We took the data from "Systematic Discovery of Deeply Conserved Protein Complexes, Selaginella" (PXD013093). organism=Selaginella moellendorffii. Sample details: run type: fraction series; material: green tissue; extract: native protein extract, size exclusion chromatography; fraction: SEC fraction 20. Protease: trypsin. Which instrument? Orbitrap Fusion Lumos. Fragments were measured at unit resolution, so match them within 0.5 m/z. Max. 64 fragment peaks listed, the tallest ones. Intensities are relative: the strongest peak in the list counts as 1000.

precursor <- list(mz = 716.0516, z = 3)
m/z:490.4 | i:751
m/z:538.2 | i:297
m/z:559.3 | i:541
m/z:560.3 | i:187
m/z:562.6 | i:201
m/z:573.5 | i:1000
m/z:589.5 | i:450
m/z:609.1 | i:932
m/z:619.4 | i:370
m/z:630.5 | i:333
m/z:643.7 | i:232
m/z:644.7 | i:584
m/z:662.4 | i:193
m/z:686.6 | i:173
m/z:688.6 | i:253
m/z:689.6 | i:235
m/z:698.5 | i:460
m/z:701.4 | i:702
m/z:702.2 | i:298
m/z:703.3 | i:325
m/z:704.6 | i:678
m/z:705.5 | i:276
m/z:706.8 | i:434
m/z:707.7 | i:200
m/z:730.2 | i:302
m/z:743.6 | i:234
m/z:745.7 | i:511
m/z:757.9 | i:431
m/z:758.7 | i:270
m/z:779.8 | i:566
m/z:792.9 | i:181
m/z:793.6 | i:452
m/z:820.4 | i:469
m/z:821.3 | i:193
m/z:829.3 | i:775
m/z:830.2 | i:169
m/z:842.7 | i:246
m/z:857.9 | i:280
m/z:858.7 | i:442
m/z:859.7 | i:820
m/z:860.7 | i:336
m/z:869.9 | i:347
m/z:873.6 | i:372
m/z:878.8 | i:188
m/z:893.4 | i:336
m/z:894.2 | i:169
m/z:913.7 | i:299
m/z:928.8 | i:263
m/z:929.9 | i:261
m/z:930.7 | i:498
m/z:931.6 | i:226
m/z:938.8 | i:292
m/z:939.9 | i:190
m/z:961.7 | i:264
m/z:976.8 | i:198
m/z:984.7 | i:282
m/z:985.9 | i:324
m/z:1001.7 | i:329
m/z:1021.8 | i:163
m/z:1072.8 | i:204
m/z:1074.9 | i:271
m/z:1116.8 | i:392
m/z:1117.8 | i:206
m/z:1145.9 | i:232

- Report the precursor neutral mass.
  From (m/z − 1.00728) × 3 we get 2145.133 Da.

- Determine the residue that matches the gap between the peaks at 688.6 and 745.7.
  The gap amounts to 57.1; the matching residue is glycine (G) at residue mass 57.0.

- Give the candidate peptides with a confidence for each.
  YGGLVTIQEIAAANGVVDLDK
Probability: 99%

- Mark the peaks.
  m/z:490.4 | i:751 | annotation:y4 or b5
m/z:538.2 | i:297 | annotation:b10(2+)
m/z:559.3 | i:541 | annotation:?
m/z:560.3 | i:187 | annotation:?
m/z:562.6 | i:201 | annotation:?
m/z:573.5 | i:1000 | annotation:b11(2+)
m/z:589.5 | i:450 | annotation:y5
m/z:609.1 | i:932 | annotation:b12(2+)
m/z:619.4 | i:370 | annotation:?
m/z:630.5 | i:333 | annotation:?
m/z:643.7 | i:232 | annotation:?
m/z:644.7 | i:584 | annotation:b13(2+)
m/z:662.4 | i:193 | annotation:?
m/z:686.6 | i:173 | annotation:b7-H2O
m/z:688.6 | i:253 | annotation:y6
m/z:689.6 | i:235 | annotation:?
m/z:698.5 | i:460 | annotation:?
m/z:701.4 | i:702 | annotation:b14(2+)
m/z:702.2 | i:298 | annotation:?
m/z:703.3 | i:325 | annotation:?
m/z:704.6 | i:678 | annotation:b7
m/z:705.5 | i:276 | annotation:b7 13C
m/z:706.8 | i:434 | annotation:?
m/z:707.7 | i:200 | annotation:?
m/z:730.2 | i:302 | annotation:b15(2+)
m/z:743.6 | i:234 | annotation:?
m/z:745.7 | i:511 | annotation:y7
m/z:757.9 | i:431 | annotation:?
m/z:758.7 | i:270 | annotation:?
m/z:779.8 | i:566 | annotation:b16(2+)
m/z:792.9 | i:181 | annotation:?
m/z:793.6 | i:452 | annotation:?
m/z:820.4 | i:469 | annotation:?
m/z:821.3 | i:193 | annotation:?
m/z:829.3 | i:775 | annotation:y16(2+) or b17(2+)
m/z:830.2 | i:169 | annotation:?
m/z:842.7 | i:246 | annotation:?
m/z:857.9 | i:280 | annotation:?
m/z:858.7 | i:442 | annotation:?
m/z:859.7 | i:820 | annotation:y8
m/z:860.7 | i:336 | annotation:y8 13C
m/z:869.9 | i:347 | annotation:?
m/z:873.6 | i:372 | annotation:?
m/z:878.8 | i:188 | annotation:y17(2+)
m/z:893.4 | i:336 | annotation:?
m/z:894.2 | i:169 | annotation:?
m/z:913.7 | i:299 | annotation:?
m/z:928.8 | i:263 | annotation:?
m/z:929.9 | i:261 | annotation:?
m/z:930.7 | i:498 | annotation:y9
m/z:931.6 | i:226 | annotation:y9 13C
m/z:938.8 | i:292 | annotation:?
m/z:939.9 | i:190 | annotation:?
m/z:961.7 | i:264 | annotation:b9
m/z:976.8 | i:198 | annotation:?
m/z:984.7 | i:282 | annotation:?
m/z:985.9 | i:324 | annotation:?
m/z:1001.7 | i:329 | annotation:y10
m/z:1021.8 | i:163 | annotation:?
m/z:1072.8 | i:204 | annotation:y11
m/z:1074.9 | i:271 | annotation:b10
m/z:1116.8 | i:392 | annotation:?
m/z:1117.8 | i:206 | annotation:?
m/z:1145.9 | i:232 | annotation:b11

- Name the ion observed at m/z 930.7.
  The ion observed at m/z 930.7 is y9. It represents the last 9 residues (ANGVVDLDK), charge 1+.

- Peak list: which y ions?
  y5, y6, y7, y8, y9, y10, y11 and y17.